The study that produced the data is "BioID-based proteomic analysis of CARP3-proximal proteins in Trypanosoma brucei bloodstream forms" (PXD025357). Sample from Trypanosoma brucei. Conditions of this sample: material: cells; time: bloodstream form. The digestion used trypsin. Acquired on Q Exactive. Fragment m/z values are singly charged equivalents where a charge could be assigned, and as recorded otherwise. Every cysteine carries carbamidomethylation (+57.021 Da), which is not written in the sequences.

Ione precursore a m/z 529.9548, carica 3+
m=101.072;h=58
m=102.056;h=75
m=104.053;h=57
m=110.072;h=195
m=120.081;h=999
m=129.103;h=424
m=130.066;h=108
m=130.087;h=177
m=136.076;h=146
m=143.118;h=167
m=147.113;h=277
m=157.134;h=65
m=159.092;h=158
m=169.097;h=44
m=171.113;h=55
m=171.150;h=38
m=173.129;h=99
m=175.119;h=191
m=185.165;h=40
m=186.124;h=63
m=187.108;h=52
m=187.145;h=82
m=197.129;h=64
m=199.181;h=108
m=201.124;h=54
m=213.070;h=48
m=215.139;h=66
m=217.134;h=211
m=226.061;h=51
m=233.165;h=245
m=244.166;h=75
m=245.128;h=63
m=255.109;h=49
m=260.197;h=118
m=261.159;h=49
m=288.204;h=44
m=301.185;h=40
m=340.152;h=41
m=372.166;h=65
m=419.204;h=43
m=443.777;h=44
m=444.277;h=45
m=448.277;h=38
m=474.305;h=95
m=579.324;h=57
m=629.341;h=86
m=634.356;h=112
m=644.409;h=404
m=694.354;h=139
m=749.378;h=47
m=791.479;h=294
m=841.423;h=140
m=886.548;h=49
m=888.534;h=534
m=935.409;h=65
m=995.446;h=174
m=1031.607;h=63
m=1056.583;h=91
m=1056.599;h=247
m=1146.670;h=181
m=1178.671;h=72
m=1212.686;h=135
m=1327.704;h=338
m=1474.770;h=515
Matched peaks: 147.113 = y1 | 260.197 = y2 | 448.277 = y4 | 634.356 = y5 | 749.378 = y6 | 1056.583 = y9 | 1212.686 = y10 | 1327.704 = y11 | 1474.770 = y12 | 261.159 = b2 | 629.341 = b5 | 129.103 = y1-H2O | 130.087 = y1-NH3 | 233.165 = a2 | 419.204 = internal FDR | 120.081 = Imm-F | 159.092 = Imm-W
Suggested sequence: LFDRPPIDWSTLK
Estimated probability: 0.99
Other possibilities: n/a
Modified residues: none
Elemental formula: C75H114N18O20
Theoretical neutral mass: 1586.8457 Da
Precursor error: -2.0 ppm
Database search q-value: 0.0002
Source protein: Dynein heavy chain, putative (Tb07.29K4.310, Q57VT8)
Residues whose order the peaks leave open: P6-I7, S10-T11